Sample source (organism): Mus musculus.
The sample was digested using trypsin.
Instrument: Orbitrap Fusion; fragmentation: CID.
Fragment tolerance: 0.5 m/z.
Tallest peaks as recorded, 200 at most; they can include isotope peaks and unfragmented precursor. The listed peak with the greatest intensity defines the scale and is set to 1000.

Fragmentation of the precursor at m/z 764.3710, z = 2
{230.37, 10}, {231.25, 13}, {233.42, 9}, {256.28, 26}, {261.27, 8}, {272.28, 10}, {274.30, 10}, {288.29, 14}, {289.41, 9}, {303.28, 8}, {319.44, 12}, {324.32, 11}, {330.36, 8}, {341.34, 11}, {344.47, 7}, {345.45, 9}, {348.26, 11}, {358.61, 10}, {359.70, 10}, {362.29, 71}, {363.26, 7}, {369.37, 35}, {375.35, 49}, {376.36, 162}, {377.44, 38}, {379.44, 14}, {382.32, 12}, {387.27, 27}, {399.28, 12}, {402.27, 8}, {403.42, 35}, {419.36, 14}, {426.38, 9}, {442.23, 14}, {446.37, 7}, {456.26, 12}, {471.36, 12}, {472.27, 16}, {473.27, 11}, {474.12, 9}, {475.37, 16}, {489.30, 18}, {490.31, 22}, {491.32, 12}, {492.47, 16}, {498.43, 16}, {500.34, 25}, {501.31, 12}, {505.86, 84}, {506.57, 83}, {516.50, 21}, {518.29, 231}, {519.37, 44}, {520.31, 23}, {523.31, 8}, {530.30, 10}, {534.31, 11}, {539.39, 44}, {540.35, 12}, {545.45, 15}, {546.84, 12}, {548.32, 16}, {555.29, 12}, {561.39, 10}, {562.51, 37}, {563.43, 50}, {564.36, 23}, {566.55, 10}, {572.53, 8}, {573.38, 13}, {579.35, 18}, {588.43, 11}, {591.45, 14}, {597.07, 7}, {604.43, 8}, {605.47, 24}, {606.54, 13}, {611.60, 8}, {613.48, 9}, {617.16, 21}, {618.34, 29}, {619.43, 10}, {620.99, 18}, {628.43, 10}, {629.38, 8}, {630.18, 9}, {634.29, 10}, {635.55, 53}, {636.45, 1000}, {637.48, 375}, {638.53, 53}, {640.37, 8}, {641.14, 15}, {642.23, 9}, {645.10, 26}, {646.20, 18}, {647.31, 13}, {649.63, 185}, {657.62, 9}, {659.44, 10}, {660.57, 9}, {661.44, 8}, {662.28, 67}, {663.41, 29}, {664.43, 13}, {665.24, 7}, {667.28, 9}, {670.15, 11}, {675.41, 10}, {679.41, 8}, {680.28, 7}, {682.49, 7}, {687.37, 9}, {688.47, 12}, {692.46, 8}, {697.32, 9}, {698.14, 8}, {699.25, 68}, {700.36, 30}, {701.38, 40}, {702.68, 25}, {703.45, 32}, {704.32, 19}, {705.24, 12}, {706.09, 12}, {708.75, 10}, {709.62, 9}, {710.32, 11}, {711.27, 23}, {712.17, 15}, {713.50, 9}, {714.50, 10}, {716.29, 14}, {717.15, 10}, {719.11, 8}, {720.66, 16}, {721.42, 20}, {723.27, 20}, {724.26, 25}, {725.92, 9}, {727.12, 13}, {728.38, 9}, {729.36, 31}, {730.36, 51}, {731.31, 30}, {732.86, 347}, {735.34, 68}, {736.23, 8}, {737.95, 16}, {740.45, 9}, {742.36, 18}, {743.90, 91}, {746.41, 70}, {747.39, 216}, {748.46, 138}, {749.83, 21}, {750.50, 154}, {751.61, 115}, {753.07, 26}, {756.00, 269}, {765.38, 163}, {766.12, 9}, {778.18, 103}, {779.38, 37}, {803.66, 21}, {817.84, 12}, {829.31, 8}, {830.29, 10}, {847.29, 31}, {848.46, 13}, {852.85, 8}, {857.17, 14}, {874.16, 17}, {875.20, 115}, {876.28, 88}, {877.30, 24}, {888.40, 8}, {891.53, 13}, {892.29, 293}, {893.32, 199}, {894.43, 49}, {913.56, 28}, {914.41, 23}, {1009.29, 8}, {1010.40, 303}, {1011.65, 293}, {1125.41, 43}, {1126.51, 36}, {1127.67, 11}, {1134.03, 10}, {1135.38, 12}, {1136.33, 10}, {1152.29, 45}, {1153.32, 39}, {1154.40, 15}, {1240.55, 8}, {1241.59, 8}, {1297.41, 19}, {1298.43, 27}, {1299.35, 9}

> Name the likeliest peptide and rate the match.
MVGDDPYNPYK(+229.16)
Estimated probability: 0.99
Other candidates: nothing close

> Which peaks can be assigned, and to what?
376.36: y1+
377.44: y1+ iso1
505.86: y6++
518.29: b5+
519.37: b5+ iso1
539.39: y2+
540.35: y2+ iso1
563.43: y7++
618.34: y3-H2O+
619.43: y3-H2O+ iso1
636.45: y3+
637.48: y3+ iso1
649.63: y9++
750.50: y4+
892.29: b8+
893.32: b8+ iso1
913.56: y5+
1010.40: y6+

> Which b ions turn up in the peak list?
b5 and b8.

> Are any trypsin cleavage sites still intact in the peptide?
Zero.

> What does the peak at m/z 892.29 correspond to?
Ion: b8+. m/z: 892.29. Corresponds to the first 8 residues (MVGDDPYN), charge 1+.

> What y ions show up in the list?
y1, y2, y3, y4, y5, y6, y7 and y9.